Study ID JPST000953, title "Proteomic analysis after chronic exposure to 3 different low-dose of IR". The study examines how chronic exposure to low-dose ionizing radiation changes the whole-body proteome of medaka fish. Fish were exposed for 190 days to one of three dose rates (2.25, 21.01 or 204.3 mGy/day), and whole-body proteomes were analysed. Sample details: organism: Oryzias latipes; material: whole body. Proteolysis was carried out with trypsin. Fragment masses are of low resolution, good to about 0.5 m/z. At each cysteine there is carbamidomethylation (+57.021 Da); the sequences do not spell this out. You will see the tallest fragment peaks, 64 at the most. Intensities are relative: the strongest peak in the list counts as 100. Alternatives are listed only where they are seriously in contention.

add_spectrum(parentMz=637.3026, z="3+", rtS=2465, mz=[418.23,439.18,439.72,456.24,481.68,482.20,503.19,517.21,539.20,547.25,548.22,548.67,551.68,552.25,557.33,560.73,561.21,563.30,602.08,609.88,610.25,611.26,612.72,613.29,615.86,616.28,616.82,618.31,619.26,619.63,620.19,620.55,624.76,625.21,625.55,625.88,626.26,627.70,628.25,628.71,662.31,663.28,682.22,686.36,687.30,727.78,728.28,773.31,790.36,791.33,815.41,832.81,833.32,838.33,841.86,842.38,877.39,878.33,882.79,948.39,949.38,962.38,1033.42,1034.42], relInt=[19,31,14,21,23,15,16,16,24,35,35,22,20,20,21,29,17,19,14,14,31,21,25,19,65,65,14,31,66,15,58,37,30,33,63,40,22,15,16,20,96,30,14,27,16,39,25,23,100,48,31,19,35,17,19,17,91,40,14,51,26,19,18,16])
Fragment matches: 418.23 y4, 547.25 y5, 662.31 y6, 790.36 y7, 877.39 y8, 439.18 y8++, 948.39 y9, 548.22 y10++, 612.72 y11++, 727.78 y13++, 841.86 y15++, 456.24 b4, 557.33 b5, 686.36 b6, 815.41 b7, 962.38 b8, 481.68 b8++, 1033.42 b9, 517.21 b9++, 560.73 b10++, 625.21 b11++, 682.22 b12++, 773.31 y7-NH3, 663.28 y6 isotope, 791.33 y7 isotope, 878.33 y8 isotope, 949.38 y9 isotope
Peptide call: VKN(deam)LTEEM(ox)ASQDESIAK
P(correct): 95%
Theoretical neutral mass: 1908.8986 Da | Share of listed intensity explained: 49% | Cleavages seen: 11 of 16 | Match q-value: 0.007 | Neutral mass: 1908.886 Da | Order not shown by the fragments: V1-K2, N3-L4, S14-K17